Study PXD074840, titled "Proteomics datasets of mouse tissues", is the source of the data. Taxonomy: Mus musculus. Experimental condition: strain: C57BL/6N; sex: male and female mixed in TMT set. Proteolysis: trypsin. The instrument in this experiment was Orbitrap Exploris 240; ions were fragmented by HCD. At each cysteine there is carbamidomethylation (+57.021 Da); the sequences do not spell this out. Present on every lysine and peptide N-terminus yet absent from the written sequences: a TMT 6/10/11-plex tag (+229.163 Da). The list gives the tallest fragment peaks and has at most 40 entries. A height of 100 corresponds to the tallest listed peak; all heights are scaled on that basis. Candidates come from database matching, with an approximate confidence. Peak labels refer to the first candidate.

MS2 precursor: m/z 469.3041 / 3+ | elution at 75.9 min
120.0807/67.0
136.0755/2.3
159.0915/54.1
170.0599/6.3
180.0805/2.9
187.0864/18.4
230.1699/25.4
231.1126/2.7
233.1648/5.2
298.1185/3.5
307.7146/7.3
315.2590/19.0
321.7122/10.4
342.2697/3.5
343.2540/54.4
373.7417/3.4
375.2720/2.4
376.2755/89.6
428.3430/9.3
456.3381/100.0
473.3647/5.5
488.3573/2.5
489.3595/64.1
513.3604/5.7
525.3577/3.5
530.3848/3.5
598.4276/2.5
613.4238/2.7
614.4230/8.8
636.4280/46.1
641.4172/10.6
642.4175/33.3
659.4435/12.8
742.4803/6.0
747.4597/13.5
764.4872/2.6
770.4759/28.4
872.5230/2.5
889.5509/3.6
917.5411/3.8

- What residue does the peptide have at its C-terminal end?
  Lysine, symbol K.

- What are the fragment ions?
  376.2755  y1 +K
489.3595  y2 +I
636.4280  y3 +F
764.4872  y4 +Q
343.2540  b1 +I
456.3381  b2 +I
642.4175  b3 +W
770.4759  b4 +Q
917.5411  b5 +F
747.4597  y4-NH3
315.2590  a1
428.3430  a2
614.4230  a3
742.4803  a4
889.5509  a5
120.0807  F immonium
159.0915  W immonium
230.1699  whole tag

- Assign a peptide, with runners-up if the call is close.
  IIWQFIK
Assignment confidence: 0.99